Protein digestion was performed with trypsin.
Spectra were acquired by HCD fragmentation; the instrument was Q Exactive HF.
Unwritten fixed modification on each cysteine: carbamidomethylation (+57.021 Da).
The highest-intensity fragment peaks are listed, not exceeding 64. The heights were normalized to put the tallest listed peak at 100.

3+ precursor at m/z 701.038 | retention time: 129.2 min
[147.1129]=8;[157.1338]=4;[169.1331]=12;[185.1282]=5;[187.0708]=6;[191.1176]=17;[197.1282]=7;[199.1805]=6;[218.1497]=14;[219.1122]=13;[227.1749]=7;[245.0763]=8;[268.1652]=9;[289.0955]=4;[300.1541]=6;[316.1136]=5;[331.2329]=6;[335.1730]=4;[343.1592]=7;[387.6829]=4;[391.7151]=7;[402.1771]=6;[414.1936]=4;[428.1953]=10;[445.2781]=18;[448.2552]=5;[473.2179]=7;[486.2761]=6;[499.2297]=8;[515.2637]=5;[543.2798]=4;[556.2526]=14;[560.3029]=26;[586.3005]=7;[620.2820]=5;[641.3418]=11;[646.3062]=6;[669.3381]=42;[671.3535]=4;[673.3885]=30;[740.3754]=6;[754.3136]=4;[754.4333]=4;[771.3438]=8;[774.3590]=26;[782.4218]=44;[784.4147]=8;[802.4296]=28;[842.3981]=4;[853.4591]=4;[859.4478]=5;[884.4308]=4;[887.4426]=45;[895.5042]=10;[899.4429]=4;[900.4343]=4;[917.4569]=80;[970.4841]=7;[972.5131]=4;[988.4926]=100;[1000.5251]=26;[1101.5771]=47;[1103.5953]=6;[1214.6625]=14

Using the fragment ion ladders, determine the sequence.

With a charge of 3+, the precursor at m/z 701.038 amounts to 2100.092 Da as a neutral molecule.

y ladder from the C-terminus, baseline water + proton = 19.018:
y1 147.1129: +128.0951 = K
y2 218.1497: +71.0368 = A
y3 331.2329: +113.0832 = L/I
y4 445.2781: +114.0452 = N
y5 560.3029: +115.0248 = D
y6 673.3885: +113.0856 = L/I
y7 802.4296: +129.0411 = E
y8 917.4569: +115.0273 = D
y9 988.4926: +71.0357 = A
y10 1101.5771: +113.0845 = L/I
y11 1214.6625: +113.0854 = L/I
Difference between MH+ and the last y ion: 886.44 = a gap, left open

b ladder as read from the N-terminus, with a proton (1.007) as the base:
b2 219.1122: +218.1049 = a gap that may be A + F (this step gives no order)
b ion 646.3062: +427.1940 = a gap, left open
b ion 774.3590: +128.0528 = a gap that may be Q, or A + G (this step gives no order)
b ion 887.4426: +113.0836 = L/I
b ion 1000.5251: +113.0825 = L/I

These steps get as far as {218.1049}{427.1940}{128.0528}LLLADELDNLAK, leaving the gaps open. I and L are not distinguished.

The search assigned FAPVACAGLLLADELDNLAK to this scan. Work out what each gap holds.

218.1049 Da is FA, whose residues add up to 218.106.
427.1940 Da is PVAC(cam), whose residues add up to 427.189.
128.0528 Da is AG, whose residues add up to 128.059.
Total: 2100.093 Da calculated, 2100.092 Da from the precursor.

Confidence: confident, 99%
Identified fragments: 988.4926 [y9]; 917.4569 [y8]; 1101.5771 [y10]; 887.4426 [b9]; 673.3885 [y6]; 802.4296 [y7]; 560.3029 [y5]; 1000.5251 [b10]; 774.3590 [b8]; 445.2781 [y4]; 191.1176 [a2]; 218.1497 [y2]; 556.2526 [int(PVACAG)]; 1214.6625 [y11]; 219.1122 [b2]; 169.1331 [int(PV-CO)]; 428.1953 [int(PVAC)]; 268.1652 [int(APV)]; 499.2297 [int(PVACA)]; 784.4147 [y7-H2O]; 147.1129 [y1]; 245.0763 [int(DE)]; 343.1592 [int(LDN)]; 197.1282 [int(PV)]; 227.1749 [int(LL)]; 970.4841 [y9-H2O]; 646.3062 [b6]; 402.1771 [int(VACA)]; 187.0708 [int(AD)]; 331.2329 [y3]; 300.1541 [int(LAD)]; 199.1805 [int(LL-CO)]; 859.4478 [a9]; 316.1136 [int(ADE)]; 185.1282 [int(LA)]; 899.4429 [y8-H2O]; 900.4343 [y8-NH3]; 289.0955 [int(CAG)]; 543.2798 [y5-NH3]; 157.1338 [int(LA-CO)]